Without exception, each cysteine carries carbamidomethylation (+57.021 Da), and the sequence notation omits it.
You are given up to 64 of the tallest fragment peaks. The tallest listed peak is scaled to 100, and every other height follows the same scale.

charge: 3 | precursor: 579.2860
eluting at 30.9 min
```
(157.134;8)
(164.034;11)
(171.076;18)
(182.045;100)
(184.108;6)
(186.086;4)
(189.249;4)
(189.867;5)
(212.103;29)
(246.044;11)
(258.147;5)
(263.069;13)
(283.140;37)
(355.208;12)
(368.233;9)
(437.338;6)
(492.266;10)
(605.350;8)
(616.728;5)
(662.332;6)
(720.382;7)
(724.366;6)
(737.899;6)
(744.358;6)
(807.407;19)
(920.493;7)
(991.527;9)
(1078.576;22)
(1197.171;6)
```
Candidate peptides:
  DM(+15.99)PNALSALSDLHAHK	high, 99%
Modifications: oxidation on M2 | Molecular formula: C73H118N22O25S | Calculated mass: 1734.8359 Da | Share of listed intensity explained: 31% | Backbone bonds with an ion: 8 of 15 | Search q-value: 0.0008 | Neutral mass: 1734.836 Da | Termini: one end was not made by the enzyme | Residues the ladder does not order: D1-M2, P3-S7, A14-K16
Peak assignments:
263.069 b2
283.140 internal PNA
355.208 y3
492.266 y4
605.350 y5
720.382 y6
807.407 y7
920.493 y8
991.527 y9

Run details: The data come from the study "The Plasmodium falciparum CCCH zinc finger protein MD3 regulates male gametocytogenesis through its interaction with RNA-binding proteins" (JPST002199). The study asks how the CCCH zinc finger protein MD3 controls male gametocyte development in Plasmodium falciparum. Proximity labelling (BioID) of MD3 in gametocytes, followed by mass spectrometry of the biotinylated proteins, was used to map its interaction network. Experimental condition: organism: Plasmodium falciparum. Proteolytic enzyme: trypsin. Which fragmentation method? HCD.